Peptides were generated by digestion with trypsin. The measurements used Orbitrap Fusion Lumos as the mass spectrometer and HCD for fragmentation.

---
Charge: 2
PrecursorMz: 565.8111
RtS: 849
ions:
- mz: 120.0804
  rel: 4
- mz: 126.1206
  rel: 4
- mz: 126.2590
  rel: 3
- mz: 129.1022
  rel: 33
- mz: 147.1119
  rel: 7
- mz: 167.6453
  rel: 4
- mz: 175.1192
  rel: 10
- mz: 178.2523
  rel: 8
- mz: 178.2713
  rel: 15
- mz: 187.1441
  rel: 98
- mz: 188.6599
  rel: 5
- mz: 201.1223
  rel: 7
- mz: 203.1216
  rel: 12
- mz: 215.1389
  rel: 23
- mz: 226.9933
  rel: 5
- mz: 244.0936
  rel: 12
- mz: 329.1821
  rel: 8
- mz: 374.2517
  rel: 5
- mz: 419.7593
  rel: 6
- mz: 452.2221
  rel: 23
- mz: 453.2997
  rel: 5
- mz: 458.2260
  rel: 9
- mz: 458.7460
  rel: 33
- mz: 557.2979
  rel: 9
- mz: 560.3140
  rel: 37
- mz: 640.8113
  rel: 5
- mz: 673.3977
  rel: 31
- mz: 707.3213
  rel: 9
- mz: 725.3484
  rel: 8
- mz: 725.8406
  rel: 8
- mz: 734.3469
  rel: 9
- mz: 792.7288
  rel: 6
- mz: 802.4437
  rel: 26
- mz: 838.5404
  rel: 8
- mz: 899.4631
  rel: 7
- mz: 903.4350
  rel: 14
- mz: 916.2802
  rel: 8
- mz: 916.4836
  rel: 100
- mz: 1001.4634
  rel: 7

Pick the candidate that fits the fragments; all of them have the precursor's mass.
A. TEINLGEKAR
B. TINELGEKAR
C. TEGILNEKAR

B
Matched b and y ion counts: 5 for A, 10 for B and 2 for C.

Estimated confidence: 99%
Fragment assignments:
m/z 175.1192: y1
m/z 187.1441: a2
m/z 215.1389: b2
m/z 244.0936: internal NE
m/z 329.1821: b3
m/z 374.2517: y3
m/z 458.2260: b4
m/z 458.7460: y8++
m/z 557.2979: precursor-NH3++
m/z 560.3140: y5
m/z 673.3977: y6
m/z 802.4437: y7
m/z 899.4631: y8-NH3
m/z 916.4836: y8